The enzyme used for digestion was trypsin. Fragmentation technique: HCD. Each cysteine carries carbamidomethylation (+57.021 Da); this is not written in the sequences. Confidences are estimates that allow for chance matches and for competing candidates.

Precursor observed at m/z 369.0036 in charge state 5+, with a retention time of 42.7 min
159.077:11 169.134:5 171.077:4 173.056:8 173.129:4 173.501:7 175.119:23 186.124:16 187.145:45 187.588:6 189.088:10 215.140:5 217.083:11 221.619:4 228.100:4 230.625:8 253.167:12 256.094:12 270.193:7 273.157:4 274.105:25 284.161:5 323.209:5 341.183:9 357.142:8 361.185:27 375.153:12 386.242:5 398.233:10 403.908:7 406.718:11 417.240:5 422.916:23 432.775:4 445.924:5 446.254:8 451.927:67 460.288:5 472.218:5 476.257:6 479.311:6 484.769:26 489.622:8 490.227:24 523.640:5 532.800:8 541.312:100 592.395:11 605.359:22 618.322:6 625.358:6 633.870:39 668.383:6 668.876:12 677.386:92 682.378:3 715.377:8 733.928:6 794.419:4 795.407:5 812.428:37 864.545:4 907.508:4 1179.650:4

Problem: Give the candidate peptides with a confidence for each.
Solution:
#1 TGDTISGKIRPPKEGER [very strong]

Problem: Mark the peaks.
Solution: 175.119 -> y1 | 361.185 -> y3 | 490.227 -> y4 | 618.322 -> y5 | 715.377 -> y6 | 812.428 -> y7 | 406.718 -> y7++ | 484.769 -> y8++ | 541.312 -> y9++ | 605.359 -> y10++ | 403.908 -> y10+++ | 633.870 -> y11++ | 422.916 -> y11+++ | 677.386 -> y12++ | 451.927 -> y12+++ | 733.928 -> y13++ | 489.622 -> y13+++ | 159.077 -> b2 | 274.105 -> b3 | 375.153 -> b4 | 472.218 -> y4-H2O | 794.419 -> y7-H2O | 795.407 -> y7-NH3 | 476.257 -> y8-NH3++ | 532.800 -> y9-NH3++ | 625.358 -> y11-NH3++ | 668.383 -> y12-H2O++ | 668.876 -> y12-NH3++ | 256.094 -> b3-H2O | 357.142 -> b4-H2O | 173.056 -> internal GD | 186.124 -> internal GK | 187.145 -> internal TI-CO | 189.088 -> internal DT-CO | 215.140 -> internal TI | 217.083 -> internal DT | 270.193 -> internal IR | 273.157 -> internal SGK | 323.209 -> internal PPK | 386.242 -> internal ISGK | 479.311 -> internal RPPK

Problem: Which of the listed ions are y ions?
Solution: y1, y3, y4, y5, y6, y7, y8, y9, y10, y11, y12 and y13.

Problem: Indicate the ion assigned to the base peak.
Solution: m/z 541.312 is assigned as y9++, that is, the last 9 residues (IRPPKEGER), charge 2+.